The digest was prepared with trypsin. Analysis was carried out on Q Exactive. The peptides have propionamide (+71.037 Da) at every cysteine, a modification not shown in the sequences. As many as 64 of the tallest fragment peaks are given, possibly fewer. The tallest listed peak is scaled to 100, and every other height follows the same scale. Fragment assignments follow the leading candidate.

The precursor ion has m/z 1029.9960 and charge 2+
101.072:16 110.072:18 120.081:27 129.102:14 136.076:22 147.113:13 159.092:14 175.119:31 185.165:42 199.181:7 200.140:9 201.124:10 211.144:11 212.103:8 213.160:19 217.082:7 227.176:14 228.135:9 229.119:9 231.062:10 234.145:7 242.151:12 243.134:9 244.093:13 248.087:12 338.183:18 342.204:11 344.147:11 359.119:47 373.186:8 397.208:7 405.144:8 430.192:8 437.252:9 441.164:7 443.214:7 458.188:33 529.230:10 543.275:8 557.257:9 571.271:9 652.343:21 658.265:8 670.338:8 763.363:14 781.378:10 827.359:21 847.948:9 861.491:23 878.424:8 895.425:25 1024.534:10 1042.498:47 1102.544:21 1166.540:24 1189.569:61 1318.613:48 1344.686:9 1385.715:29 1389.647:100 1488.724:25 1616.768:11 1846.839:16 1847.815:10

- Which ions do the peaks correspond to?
  Imm-Q at 101.072; Imm-F at 120.081; Imm-Y at 136.076; y1 at 175.119; a2 at 185.165; int. QV-CO at 200.140; int. IN[Deamidated]-CO at 201.124; b2 at 213.160; int. ES at 217.082; int. QV at 228.135; int. IN[Deamidated] at 229.119; int. N[Deamidated]D at 231.062; int. DQ at 244.093; y2 at 338.183; int. IN[Deamidated]D at 344.147; int. N[Deamidated]DQ at 359.119; y3 at 437.252; b4 at 443.214; int. N[Deamidated]DQV at 458.188; a5 at 543.275; b5 at 571.271; y5 at 652.343; b6 at 670.338; y6-H2O at 763.363; y6 at 781.378; y7 at 895.425; y8 at 1042.498; y9 at 1189.569; y10 at 1318.613; y11 at 1389.647; y12 at 1488.724; y13 at 1616.768; y15 at 1846.839

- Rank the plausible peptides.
  VIN[Deamidated]DQVAEFFNESQVYR
Estimated confidence: 0.98

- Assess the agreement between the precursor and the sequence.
  Error +3.9 ppm vs. calculated m/z 1029.9920.

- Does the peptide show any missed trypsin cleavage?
  None were missed.

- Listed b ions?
  b2, b4, b5 and b6.

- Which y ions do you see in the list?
  y1, y2, y3, y5, y6, y7, y8, y9, y10, y11, y12, y13 and y15.